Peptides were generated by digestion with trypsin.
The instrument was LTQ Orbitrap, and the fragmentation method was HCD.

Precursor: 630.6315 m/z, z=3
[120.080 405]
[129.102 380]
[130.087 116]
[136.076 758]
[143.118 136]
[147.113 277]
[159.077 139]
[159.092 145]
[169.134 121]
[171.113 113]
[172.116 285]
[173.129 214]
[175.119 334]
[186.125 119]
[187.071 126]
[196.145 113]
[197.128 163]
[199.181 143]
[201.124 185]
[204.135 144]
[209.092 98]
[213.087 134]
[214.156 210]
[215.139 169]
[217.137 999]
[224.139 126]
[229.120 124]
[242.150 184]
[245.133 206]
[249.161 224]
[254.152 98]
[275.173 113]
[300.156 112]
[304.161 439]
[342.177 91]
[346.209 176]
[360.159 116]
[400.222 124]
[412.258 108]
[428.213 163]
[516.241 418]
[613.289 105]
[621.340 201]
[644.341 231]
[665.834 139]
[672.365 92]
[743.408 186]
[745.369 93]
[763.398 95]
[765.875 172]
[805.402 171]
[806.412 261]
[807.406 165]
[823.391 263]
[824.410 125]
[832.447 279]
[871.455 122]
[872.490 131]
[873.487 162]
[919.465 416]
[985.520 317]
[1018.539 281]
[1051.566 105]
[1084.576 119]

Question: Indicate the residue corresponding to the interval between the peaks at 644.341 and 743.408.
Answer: The spacing of 99.067 matches valine (V), whose residue mass is 99.068.

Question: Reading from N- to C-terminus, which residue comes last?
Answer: Arginine, R.

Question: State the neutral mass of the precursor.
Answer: Taking the proton mass 1.00728 off the m/z and then multiplying by 3 gives 1888.873 Da.

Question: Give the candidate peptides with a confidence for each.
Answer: MLDAEDMVNQVKPDER
Estimated confidence: firm, 99%

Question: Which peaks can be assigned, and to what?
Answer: 175.119 [y1], 304.161 [y2], 516.241 [y4], 644.341 [y5], 743.408 [y6], 871.455 [y7], 985.520 [y8], 1084.576 [y9], 665.834 [y11²⁺], 765.875 [y13²⁺], 823.391 [y14²⁺], 245.133 [b2], 360.159 [b3], 217.137 [a2], 300.156 [internal LDA], 342.177 [internal VNQ]